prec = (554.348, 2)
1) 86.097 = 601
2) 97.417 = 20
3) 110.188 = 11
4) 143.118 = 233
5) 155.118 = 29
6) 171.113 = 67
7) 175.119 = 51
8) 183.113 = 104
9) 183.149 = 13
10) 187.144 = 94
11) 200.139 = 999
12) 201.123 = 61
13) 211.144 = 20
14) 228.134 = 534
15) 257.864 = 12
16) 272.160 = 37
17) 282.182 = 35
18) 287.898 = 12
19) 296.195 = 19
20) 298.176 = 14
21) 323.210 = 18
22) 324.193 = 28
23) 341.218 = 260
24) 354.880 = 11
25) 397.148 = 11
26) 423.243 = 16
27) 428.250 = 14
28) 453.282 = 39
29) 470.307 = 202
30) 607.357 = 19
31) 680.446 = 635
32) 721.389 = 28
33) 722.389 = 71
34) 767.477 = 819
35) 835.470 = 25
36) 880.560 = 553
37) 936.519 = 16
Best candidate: NLLSPIPVVR
How sure: near certain, 99%
Next best: none in contention
PTMs: none; Calculated mass: 1106.6812 Da; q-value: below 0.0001; Measured neutral mass: 1106.681 Da; Stretches of unproven order: N1-L2, P5-I6, P7-V9
What each peak is: 200.139 = a2 | 767.477 = y7 | 680.446 = y6 | 86.097 = imm. L/I | 880.560 = y8 | 228.134 = b2 | 341.218 = b3 | 470.307 = y4 | 183.113 = internal LS-H2O | 201.123 = internal LS | 175.119 = y1 | 453.282 = y4-NH3 | 324.193 = b3-NH3 | 211.144 = internal PI | 296.195 = internal PVV | 323.210 = b3-H2O | 298.176 = internal LSP | 428.250 = b4 | 183.149 = internal PI-CO

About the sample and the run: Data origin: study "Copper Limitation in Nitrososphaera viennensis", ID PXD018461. The sample was prepared from Nitrososphaera viennensis EN76. Conditions of this sample: strain: EN76; material: cells; treatment: copper limitation (TETA chelator); time: 13 days; extract: TRIzol protein extract. Digestion protease: trypsin. Mass spectrometer used: Q Exactive Plus. Fragment m/z values are singly charged equivalents where a charge could be assigned, and as recorded otherwise.